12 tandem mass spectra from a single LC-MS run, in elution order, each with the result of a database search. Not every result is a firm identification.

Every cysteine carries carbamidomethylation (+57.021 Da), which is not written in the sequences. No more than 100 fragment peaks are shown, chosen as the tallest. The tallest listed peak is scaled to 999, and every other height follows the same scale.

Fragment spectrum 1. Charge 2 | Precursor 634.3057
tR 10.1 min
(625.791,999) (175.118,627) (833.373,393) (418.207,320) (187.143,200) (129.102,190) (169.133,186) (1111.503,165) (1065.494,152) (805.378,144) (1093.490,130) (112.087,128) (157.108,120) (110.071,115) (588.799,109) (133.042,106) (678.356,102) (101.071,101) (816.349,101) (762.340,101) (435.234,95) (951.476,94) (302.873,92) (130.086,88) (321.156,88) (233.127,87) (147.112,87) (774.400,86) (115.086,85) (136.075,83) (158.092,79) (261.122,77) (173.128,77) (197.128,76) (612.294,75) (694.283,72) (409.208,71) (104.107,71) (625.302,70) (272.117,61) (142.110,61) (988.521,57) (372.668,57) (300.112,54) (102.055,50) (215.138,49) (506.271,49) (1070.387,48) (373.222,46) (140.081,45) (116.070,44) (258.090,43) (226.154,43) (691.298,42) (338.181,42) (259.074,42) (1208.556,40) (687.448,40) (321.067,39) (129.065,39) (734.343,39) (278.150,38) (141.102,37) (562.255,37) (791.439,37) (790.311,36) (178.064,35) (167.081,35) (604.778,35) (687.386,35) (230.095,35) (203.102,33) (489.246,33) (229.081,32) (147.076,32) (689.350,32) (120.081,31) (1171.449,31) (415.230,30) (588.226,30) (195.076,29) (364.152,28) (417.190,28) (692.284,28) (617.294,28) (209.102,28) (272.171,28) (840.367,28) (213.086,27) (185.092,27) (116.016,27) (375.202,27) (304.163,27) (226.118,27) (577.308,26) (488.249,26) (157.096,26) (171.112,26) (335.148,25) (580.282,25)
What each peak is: y1 175.12; y2 338.18; y3 435.23; y4 506.27; y5 577.31; y6 678.36; y7 791.44; y8 951.48; y9 1111.50; b5 691.30; b6 762.34; b7 833.37; b7^2 417.19; b9 1093.49; y1-H2O 157.11; y1-NH3 158.09; y2-NH3 321.16; y3-NH3 418.21; y4-NH3 489.25; b2-NH3 300.11; b6-H2O^2 372.67; b7-NH3 816.35; a6 734.34; a7 805.38; a9 1065.49; prec-H2O^2 625.30; prec-NH3^2 625.79; internal-IT-CO 187.14; internal-IT-H2O 197.13; internal-IT 215.14; internal-PY-CO 233.13; internal-PY 261.12; internal-CC 321.07; imm(R-NH3) 112.09; imm(C(cam)) 133.04; imm(Y) 136.08
Candidate: RCCITAAPYR
Reliability: high
Modified residues: only the fixed ones; Chemical formula: C52H86N18O15S2; Share of listed intensity explained: 61%; Cleavages seen: 9 of 9; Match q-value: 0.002; Peptide ends: one end was not made by the enzyme

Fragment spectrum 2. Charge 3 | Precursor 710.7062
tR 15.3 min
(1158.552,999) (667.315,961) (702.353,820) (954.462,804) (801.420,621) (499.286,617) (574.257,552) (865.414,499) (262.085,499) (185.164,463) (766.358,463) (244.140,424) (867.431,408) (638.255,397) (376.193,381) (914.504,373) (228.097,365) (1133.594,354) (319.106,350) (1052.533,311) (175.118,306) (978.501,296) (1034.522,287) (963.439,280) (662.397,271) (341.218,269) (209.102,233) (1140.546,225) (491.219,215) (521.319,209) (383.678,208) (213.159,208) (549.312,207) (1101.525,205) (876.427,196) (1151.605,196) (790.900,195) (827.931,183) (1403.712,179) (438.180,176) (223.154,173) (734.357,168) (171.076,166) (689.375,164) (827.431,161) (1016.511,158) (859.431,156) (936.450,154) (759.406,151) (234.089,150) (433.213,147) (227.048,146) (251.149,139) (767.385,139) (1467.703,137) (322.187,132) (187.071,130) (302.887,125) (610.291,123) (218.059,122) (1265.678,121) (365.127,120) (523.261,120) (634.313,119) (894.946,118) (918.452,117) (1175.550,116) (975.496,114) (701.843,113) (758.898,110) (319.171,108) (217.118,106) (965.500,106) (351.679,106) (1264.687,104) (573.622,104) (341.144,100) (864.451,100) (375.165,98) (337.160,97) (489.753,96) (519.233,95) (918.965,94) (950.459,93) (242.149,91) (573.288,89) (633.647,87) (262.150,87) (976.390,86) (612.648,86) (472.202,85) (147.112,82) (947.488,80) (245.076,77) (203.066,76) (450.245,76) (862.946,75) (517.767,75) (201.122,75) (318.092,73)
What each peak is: y1 175.12; y2 262.15; y3 376.19; y4 491.22; y5 638.26; y6^2 383.68; y7 865.41; y7^2 433.21; y8 978.50; y8^2 489.75; y13 1467.70; y13^2 734.36; y14^2 790.90; y15^2 859.43; y16^2 894.95; b2 213.16; b3 341.22; b5 549.31; b6 662.40; b8 864.45; b9 965.50; b10 1052.53; b11 1151.61; b12 1264.69; y2-H2O 244.14; y5-CH4SO 574.26; y6-CH4SO 702.35; y6-CH4SO^2 351.68; y6-NH3^2 375.17; y7-CH4SO 801.42; y8-CH4SO 914.50; y13-CH4SO 1403.71; y14-CH4SO^2 758.90; y15-CH4SO^2 827.43; y16-CH4SO^2 862.95; y17-NH3^2 950.46; b9-H2O 947.49; b10-H2O 1034.52; b10-H2O^2 517.77; b11-H2O 1133.59; a2 185.16; a5 521.32; internal-AHI 322.19; internal-QAH 337.16; internal-LQAH 450.25; y14-CH4SO^2 M+1 759.41; y15-CH4SO^2 M+1 827.93
Candidate: VLQAHISDTSVIVKM(ox)DNSR picked at isotope +1
Reliability: high
Modified residues: oxidation on M15; Chemical formula: C89H153N27O31S; Share of listed intensity explained: 49%; Cleavages seen: 16 of 18; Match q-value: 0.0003; Species: Mus musculus

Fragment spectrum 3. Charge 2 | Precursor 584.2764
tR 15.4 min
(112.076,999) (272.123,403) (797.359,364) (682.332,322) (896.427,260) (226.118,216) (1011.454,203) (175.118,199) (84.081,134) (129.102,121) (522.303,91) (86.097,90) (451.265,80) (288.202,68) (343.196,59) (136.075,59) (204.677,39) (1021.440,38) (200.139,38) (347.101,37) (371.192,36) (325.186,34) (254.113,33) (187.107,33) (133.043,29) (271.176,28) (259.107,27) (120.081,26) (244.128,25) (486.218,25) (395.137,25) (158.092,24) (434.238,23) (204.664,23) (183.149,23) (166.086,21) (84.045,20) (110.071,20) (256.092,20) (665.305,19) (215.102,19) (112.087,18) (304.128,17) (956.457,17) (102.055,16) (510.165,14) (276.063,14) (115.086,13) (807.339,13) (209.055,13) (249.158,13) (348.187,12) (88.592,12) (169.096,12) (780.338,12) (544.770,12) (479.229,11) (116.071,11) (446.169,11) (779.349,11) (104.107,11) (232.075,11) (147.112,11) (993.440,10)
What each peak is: y1 175.12; y2 288.20; y3 451.27; y4 522.30; y5 682.33; y6 797.36; y7 896.43; y8 1011.45; b2 272.12; b3 371.19; b4 486.22; b8 993.44; y1-NH3 158.09; y2-NH3 271.18; y3-NH3 434.24; y5-NH3 665.31; y6-H2O 779.35; y6-NH3 780.34; b2-H2O 254.11; a1 129.10; a2 244.13; a3 343.20; internal-DV-CO 187.11; internal-DV 215.10; internal-CA 232.08; internal-DC 276.06; internal-DCA 347.10; internal-CAY 395.14; internal-VDCA 446.17; internal-DCAY 510.17; imm(L/I) 86.10; imm(R-NH3) 112.09; imm(C(cam)) 133.04; imm(Y) 136.08
Candidate: K(fo)DVDCAYLR
Reliability: fairly high
Modified residues: formylation on K1; Chemical formula: C49H78N14O17S; Share of listed intensity explained: 60%; Cleavages seen: 8 of 8

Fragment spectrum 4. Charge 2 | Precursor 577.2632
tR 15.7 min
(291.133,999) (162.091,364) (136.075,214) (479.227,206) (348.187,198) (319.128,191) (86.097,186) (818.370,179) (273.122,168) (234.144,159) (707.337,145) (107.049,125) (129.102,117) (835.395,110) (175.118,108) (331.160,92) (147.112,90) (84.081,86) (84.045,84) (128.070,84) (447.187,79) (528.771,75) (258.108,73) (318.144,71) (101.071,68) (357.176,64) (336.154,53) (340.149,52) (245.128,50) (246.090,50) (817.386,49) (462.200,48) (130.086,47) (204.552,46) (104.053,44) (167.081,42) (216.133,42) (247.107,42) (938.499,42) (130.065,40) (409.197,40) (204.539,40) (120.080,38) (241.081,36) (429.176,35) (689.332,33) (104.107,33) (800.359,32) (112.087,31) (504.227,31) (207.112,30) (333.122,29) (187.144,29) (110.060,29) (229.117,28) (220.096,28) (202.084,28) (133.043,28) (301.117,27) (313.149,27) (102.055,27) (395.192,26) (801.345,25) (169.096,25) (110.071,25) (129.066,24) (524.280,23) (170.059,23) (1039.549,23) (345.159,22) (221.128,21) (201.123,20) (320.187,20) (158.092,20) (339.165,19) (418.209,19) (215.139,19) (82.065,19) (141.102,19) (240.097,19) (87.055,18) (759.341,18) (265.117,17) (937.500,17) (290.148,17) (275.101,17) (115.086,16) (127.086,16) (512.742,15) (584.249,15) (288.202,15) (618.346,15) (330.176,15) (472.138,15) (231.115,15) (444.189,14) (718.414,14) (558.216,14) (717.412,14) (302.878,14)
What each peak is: y1 147.11; y2 234.14; y3 348.19; y4 479.23; y6 707.34; y7 835.40; b2 319.13; b3 447.19; y1-H2O 129.10; y1-NH3 130.09; y2-H2O 216.13; y3-H2O 330.18; y3-NH3 331.16; y4-NH3 462.20; y4-H2O^2 231.12; y6-H2O 689.33; y7-H2O 817.39; y7-NH3 818.37; y7-H2O^2 409.20; b2-H2O 301.12; b3-H2O 429.18; b4-H2O 558.22; a1 128.07; a2 291.13; internal-EV-CO 201.12; internal-NS 202.08; internal-EV 229.12; internal-QE-H2O 240.10; internal-MN 246.09; internal-QE 258.11; internal-MNS 333.12; internal-QEV-H2O 339.17; internal-VMN 345.16; internal-QEV 357.18; imm(E-H2O) 84.05; imm(K-NH3) 84.08; imm(N) 87.06; imm(Q) 101.07; imm(E) 102.06; imm(M) 104.05; imm(Y) 136.08
Candidate: (+26)-EYQEVMNSK
Reliability: medium

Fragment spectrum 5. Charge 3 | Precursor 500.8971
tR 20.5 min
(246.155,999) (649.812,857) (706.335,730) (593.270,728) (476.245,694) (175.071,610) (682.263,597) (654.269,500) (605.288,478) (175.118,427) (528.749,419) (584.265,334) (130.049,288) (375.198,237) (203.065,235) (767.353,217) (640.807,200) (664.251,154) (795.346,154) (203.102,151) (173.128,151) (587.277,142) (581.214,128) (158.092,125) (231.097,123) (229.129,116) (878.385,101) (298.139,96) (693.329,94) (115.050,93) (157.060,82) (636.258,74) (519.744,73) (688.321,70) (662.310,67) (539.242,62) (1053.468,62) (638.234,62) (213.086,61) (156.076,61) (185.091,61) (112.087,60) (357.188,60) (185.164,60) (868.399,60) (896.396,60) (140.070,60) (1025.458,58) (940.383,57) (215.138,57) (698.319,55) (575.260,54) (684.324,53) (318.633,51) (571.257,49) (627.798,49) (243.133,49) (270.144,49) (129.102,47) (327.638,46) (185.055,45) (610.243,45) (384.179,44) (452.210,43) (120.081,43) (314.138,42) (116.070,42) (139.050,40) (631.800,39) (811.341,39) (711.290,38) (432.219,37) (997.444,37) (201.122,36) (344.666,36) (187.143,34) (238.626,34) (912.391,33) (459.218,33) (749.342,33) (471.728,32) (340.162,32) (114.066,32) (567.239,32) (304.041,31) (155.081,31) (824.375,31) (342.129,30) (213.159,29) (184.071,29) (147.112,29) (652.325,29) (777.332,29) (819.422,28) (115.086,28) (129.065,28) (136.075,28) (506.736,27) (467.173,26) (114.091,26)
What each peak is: y1 175.12; y2 246.16; y3 375.20; y4 476.25; y4^2 238.63; y5 605.29; y6 706.34; y7 819.42; y10^2 593.27; y11^2 649.81; y12^2 693.33; b2 203.07; b4 467.17; b5 581.21; b6 682.26; b7 795.35; b8 896.40; y1-NH3 158.09; y2-NH3 229.13; y3-H2O 357.19; y4-NH3 459.22; y5-H2O 587.28; y6-H2O 688.32; y6-H2O^2 344.67; y10-H2O^2 584.27; y11-H2O^2 640.81; y12-H2O^2 684.32; b2-H2O 185.06; b3-H2O 298.14; b6-H2O 664.25; b7-H2O 777.33; b8-H2O 878.39; a2 175.07; a6 654.27; a7 767.35; a8 868.40; internal-SL-CO 173.13; internal-TL-CO 187.14; internal-SL 201.12; internal-TE-CO 203.10; internal-TE-H2O 213.09; internal-TL 215.14; internal-TE 231.10; imm(R-NH3) 112.09
Candidate: DSLENTLTETEAR, carrying a sodium ion in place of a proton (+21.982 Da) at an undetermined site
Reliability: fairly high

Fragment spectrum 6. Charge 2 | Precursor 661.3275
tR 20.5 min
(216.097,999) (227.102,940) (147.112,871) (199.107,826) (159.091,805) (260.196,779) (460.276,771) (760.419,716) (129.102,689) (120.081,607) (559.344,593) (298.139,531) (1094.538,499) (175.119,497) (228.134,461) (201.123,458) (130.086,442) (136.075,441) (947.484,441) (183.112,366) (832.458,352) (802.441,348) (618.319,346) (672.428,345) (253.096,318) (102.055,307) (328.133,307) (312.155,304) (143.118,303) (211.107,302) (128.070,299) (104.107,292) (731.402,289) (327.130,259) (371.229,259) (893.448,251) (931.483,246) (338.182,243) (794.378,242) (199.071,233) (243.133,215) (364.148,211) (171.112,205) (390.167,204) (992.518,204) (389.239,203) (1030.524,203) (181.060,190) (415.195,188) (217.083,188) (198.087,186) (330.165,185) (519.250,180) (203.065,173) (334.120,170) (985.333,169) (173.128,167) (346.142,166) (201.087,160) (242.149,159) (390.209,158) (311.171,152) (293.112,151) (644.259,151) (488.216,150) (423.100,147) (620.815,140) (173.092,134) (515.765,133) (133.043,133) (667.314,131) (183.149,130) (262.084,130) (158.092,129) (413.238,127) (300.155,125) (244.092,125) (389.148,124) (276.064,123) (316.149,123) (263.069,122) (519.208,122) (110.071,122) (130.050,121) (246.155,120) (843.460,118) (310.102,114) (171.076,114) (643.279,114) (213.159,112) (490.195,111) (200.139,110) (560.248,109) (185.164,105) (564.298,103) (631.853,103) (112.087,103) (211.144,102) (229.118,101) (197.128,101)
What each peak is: y1 147.11; y2 260.20; y3 389.24; y4 460.28; y5 559.34; y6 672.43; y7 832.46; y8 947.48; b2 228.13; b4 490.20; y1-H2O 129.10; y1-NH3 130.09; y3-H2O 371.23; y9-CH4SO 1030.52; b2-NH3 211.11; b3-CH4SO 311.17; a2 200.14; internal-VAE 300.16; internal-DCI 389.15; internal-IVAE 413.24; internal-M(ox)DC 423.10; internal-DCIV 488.22; imm(E) 102.06; imm(C(cam)) 133.04
Candidate: LNM(ox)DCIVAEIK
Reliability: high
Modified residues: oxidation on M3; Chemical formula: C55H96N14O19S2; Share of listed intensity explained: 30%; Cleavages seen: 9 of 10; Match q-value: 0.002; Peptide ends: one end was not made by the enzyme

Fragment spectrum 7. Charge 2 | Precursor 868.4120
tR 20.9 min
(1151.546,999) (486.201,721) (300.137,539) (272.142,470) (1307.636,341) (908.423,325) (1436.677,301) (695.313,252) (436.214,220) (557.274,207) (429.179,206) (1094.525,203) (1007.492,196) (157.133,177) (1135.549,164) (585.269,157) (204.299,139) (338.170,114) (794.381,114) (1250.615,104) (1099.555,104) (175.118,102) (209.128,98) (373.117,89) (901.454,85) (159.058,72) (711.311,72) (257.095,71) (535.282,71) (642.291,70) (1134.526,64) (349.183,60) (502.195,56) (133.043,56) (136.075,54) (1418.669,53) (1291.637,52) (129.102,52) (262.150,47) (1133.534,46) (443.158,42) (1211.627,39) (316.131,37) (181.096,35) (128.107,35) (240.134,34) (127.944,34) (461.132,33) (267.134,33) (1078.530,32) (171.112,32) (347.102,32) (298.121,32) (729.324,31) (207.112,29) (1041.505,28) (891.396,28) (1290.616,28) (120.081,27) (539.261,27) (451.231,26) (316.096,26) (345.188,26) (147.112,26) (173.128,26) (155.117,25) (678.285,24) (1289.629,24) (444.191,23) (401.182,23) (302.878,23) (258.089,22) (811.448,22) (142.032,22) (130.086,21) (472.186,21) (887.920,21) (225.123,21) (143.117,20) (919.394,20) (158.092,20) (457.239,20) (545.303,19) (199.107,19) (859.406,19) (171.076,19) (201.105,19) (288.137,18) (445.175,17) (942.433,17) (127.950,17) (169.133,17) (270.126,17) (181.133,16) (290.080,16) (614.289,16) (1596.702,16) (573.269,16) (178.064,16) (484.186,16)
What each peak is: y1 175.12; y2 262.15; y3 349.18; y4 436.21; y5 535.28; y6 695.31; y7 794.38; y8 908.42; y9 1007.49; y10 1094.53; y11 1151.55; y12 1250.62; y13 1307.64; y14 1436.68; y15 1596.70; b2 300.14; b3 429.18; b4 486.20; b5 585.27; b6 642.29; b7 729.32; b9 942.43; b10 1041.51; y1-NH3 158.09; y6-NH3 678.29; y8-NH3 891.40; y11-H2O 1133.53; y11-NH3 1134.53; y13-H2O 1289.63; y13-NH3 1290.62; y14-H2O 1418.67; b7-H2O 711.31; a2 272.14; a3 401.18; a5 557.27; prec-H2O^2 859.41; internal-CE 290.08; internal-CEG 347.10; imm(C(cam)) 133.04
Candidate: (+26)-LCEGVGSVNVCVSSSR
Reliability: fairly high
Modified residues: an acetaldehyde adduct on the N-terminus; Share of listed intensity explained: 72%; Cleavages seen: 15 of 15; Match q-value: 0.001

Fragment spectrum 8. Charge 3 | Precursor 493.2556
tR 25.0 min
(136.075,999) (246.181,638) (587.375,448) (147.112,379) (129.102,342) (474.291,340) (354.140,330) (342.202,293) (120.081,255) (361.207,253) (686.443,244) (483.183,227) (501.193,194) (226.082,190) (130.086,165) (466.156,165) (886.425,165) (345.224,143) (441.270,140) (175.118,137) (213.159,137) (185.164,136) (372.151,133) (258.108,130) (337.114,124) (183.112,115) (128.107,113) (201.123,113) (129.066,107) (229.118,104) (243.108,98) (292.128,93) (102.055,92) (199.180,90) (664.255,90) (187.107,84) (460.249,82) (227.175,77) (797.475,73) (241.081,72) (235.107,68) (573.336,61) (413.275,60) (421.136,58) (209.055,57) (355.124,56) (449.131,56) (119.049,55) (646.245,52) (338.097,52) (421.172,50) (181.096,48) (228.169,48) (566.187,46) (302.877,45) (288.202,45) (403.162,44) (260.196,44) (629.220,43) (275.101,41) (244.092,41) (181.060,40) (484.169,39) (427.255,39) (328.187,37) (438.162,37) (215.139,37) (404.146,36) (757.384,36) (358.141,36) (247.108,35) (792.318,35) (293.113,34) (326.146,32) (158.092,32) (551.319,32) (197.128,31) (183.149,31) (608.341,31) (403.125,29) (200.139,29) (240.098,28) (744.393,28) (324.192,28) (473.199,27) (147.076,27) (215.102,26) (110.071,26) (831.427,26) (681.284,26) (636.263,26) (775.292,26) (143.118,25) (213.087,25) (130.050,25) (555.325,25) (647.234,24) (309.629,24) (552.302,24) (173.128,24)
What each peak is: y1 147.11; y2 246.18; y3 361.21; y4 474.29; y5 587.38; y6 686.44; b2 243.11; b3 372.15; b4 501.19; b5 664.26; b6 792.32; y1-H2O 129.10; y1-NH3 130.09; y2-H2O 228.17; y7-NH3 797.48; b2-NH3 226.08; b3-H2O 354.14; b3-NH3 355.12; b4-H2O 483.18; b4-NH3 484.17; b5-H2O 646.25; b5-NH3 647.23; b6-NH3 775.29; a4 473.20; a5 636.26; internal-VL-CO 185.16; internal-DV-CO 187.11; internal-LL-CO 199.18; internal-LD-CO 201.12; internal-VL 213.16; internal-DV 215.10; internal-LL 227.18; internal-LD 229.12; internal-NQ(deam) 244.09; internal-EY-H2O 275.10; internal-YQ 292.13; internal-EY 293.11; internal-LDV 328.19; internal-LLD 342.20; internal-EYQ-H2O 403.16; internal-EYQ 421.17; internal-VLLD 441.27; imm(E) 102.06; imm(Y) 136.08
Candidate: QNQ(deam)EYQVLLDVK
Reliability: low
Runners-up: QN(deam)QEYQVLLDVK (low); Q(deam)NQEYQVLLDVK (very low)

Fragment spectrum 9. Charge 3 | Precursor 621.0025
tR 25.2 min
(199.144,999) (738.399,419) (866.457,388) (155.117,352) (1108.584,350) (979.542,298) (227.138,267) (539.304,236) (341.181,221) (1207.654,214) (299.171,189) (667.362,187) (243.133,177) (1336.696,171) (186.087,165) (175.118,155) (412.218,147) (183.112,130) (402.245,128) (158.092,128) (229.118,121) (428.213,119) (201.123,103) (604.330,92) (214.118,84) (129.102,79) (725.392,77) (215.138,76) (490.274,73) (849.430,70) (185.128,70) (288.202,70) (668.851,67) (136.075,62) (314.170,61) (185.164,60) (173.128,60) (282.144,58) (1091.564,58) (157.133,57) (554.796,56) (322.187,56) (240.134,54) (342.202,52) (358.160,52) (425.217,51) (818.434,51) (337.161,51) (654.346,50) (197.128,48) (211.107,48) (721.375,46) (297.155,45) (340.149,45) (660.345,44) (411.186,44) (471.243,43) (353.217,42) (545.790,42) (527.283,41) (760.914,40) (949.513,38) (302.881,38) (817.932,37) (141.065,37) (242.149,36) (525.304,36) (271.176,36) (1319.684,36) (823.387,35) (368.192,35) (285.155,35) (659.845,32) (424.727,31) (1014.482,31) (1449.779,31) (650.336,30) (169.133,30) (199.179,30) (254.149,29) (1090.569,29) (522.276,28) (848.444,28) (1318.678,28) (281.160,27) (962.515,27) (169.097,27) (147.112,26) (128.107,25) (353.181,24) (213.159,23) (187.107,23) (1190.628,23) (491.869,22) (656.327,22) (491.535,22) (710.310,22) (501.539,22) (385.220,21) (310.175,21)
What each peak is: y1 175.12; y2 288.20; y3 402.25; y4 539.30; y5 667.36; y6 738.40; y7 866.46; y8 979.54; y8^2 490.27; y9 1108.58; y9^2 554.80; y10 1207.65; y10^2 604.33; y11 1336.70; y11^2 668.85; y12 1449.78; y12^2 725.39; y13^2 760.91; y14^2 817.93; b2 227.14; b3 341.18; b4 412.22; b5 525.30; b6 654.35; y1-NH3 158.09; y2-NH3 271.18; y3-NH3 385.22; y4-NH3 522.28; y5-NH3 650.34; y6-NH3 721.38; y7-NH3 849.43; y7-NH3^2 425.22; y8-NH3 962.52; y9-H2O 1090.57; y9-NH3 1091.56; y9-H2O^2 545.79; y10-NH3 1190.63; y11-H2O 1318.68; y11-H2O^2 659.85; a2 199.14; internal-AL-CO 157.13; internal-AL 185.13; internal-NA 186.09; internal-EV-CO 201.12; internal-EV-H2O 211.11; internal-VN 214.12; internal-LE-CO 215.14; internal-EV 229.12; internal-LQ 242.15; internal-LE 243.13; internal-VNA 285.16; internal-NAL 299.17; internal-ALE 314.17; internal-AQH 337.16; internal-EVE-H2O 340.15; internal-LEV 342.20; internal-EVE 358.16; internal-NALE 428.21; internal-LEVE 471.24; y11-H2O^2 M+1 660.35; y14^2 M+1 818.43; y11-H2O M+1 1319.68
Candidate: (+26)-TVNALEVELQAQHNLR
Reliability: fairly high
Modified residues: an acetaldehyde adduct on the N-terminus; Share of listed intensity explained: 80%; Cleavages seen: 14 of 15; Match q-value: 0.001

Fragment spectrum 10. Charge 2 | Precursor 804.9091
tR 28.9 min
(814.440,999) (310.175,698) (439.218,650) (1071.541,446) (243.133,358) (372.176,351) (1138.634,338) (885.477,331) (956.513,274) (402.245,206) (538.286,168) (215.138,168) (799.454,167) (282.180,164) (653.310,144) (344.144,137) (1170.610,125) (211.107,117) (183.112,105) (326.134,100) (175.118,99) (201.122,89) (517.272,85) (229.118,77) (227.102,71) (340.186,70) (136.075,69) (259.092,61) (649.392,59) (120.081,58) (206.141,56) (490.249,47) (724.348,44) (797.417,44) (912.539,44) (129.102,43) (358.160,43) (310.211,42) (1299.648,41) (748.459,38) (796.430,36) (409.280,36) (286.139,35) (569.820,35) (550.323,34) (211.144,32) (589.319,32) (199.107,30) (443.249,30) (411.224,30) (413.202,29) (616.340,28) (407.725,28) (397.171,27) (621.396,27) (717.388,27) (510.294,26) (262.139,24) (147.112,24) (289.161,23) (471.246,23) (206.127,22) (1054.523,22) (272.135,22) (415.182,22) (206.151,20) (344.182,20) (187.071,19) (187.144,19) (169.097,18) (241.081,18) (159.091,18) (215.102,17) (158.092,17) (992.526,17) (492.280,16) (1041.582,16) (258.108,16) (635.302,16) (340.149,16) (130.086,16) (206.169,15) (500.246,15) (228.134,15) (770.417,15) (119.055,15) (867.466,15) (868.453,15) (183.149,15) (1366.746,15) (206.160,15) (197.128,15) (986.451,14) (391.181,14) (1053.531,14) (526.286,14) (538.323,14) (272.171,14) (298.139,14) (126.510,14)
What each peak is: y1 175.12; y2 289.16; y3 402.25; y4 517.27; y5 616.34; y6 717.39; y7 814.44; y7^2 407.73; y8 885.48; y9 956.51; y10 1071.54; y11 1170.61; y12 1299.65; b2 211.11; b3 310.18; b4 439.22; b5 538.29; b6 653.31; b7 724.35; y1-NH3 158.09; y2-NH3 272.14; y4-NH3 500.25; y7-H2O 796.43; y7-NH3 797.42; y8-H2O 867.47; y8-NH3 868.45; y10-H2O 1053.53; y10-NH3 1054.52; b6-H2O 635.30; a2 183.11; a3 282.18; a4 411.22; a5 510.29; internal-AP 169.10; internal-DA 187.07; internal-PT 199.11; internal-TV 201.12; internal-VD 215.10; internal-LN 228.13; internal-VE 229.12; internal-DAA 258.11; internal-VDA 286.14; internal-N(-nh3)VE 326.13; internal-EVD 344.14; internal-PTVD 413.20; internal-EVDA 415.18; internal-PTVDL 526.29
Candidate: LN(-nh3)VEVDAAPTVDLNR
Reliability: medium

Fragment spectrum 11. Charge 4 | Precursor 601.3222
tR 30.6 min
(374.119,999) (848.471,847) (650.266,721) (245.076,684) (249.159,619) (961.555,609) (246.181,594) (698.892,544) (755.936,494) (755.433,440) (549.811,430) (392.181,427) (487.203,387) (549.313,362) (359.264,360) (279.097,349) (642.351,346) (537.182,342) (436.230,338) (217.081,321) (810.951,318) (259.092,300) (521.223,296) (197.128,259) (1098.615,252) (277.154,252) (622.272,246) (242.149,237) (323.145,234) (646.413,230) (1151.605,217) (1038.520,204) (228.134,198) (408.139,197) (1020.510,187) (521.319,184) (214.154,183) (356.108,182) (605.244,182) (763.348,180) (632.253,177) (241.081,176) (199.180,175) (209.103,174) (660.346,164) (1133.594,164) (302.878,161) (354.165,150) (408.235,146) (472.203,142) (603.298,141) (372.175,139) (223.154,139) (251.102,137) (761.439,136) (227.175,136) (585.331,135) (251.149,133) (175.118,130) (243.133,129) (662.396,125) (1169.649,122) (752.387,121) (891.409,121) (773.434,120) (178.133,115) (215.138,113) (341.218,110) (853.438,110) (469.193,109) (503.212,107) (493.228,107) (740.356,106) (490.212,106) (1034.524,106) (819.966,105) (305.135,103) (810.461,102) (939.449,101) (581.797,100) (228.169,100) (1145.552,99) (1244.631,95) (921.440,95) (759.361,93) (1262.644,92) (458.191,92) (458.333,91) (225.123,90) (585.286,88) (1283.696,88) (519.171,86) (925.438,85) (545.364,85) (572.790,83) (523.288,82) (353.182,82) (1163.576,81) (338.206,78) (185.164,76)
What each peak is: y2 246.18; y3 359.26; y4 458.33; y5 545.36; y6 646.41; y7 761.44; y8 848.47; y9 961.56; y10 1098.62; y10^2 549.81; y11 1169.65; y11^2 585.33; y12 1283.70; y12^2 642.35; y13^2 698.89; y14^2 755.43; b2 277.15; b3 392.18; b4 521.22; b5 650.27; b6 763.35; b7 891.41; y2-H2O 228.17; y15-H2O^2 810.46; y15-NH3^2 810.95; b4-H2O 503.21; b5-H2O 632.25; a2 249.16; a4 493.23; a5 622.27; internal-NAH 323.15; internal-ILN 341.22; internal-EEI-H2O 354.17; internal-DEE-H2O 356.11; internal-EEI 372.18; internal-DEE 374.12; internal-YDE 408.14; internal-LNAH 436.23; internal-DEEI 487.20; internal-YDEE 537.18; y14^2 M+1 755.94
Candidate: LYDEEIQILNAHISDTSVIVK picked at isotope +2
Reliability: high
Modified residues: none; Chemical formula: C107H174N26O36; Share of listed intensity explained: 58%; Cleavages seen: 18 of 20; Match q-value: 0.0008

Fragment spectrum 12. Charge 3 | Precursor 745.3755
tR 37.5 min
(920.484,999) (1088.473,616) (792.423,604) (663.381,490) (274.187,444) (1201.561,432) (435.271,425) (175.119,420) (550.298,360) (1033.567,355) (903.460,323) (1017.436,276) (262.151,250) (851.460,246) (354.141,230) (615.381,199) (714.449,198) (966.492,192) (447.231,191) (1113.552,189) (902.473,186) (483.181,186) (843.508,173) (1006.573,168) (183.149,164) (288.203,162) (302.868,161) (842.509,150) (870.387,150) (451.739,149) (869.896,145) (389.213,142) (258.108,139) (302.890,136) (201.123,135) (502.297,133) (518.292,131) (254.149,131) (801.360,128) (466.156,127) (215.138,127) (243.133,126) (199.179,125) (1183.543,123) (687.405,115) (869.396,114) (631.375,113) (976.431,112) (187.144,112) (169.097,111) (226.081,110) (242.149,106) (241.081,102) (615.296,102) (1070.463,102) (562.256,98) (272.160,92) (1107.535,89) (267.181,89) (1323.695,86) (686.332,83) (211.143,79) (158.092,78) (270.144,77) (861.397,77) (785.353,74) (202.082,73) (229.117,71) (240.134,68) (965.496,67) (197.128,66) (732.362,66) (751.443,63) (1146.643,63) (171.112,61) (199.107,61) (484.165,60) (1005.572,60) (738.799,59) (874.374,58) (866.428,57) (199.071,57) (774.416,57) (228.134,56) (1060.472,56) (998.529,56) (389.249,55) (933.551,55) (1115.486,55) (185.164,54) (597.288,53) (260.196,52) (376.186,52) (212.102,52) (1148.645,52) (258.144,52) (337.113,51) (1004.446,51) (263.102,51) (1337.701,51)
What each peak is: nothing assigned
Candidate: none found

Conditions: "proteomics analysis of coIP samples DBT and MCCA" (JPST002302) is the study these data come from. Sampled organism(s): Mus musculus. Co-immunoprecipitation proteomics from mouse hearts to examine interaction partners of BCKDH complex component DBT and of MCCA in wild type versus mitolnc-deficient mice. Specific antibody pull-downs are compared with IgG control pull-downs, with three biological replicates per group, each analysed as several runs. Recorded for this sample: treatment: anti-MCCA antibody pull-down. For digestion, trypsin was used. MS/MS on Q Exactive, fragmentation by HCD.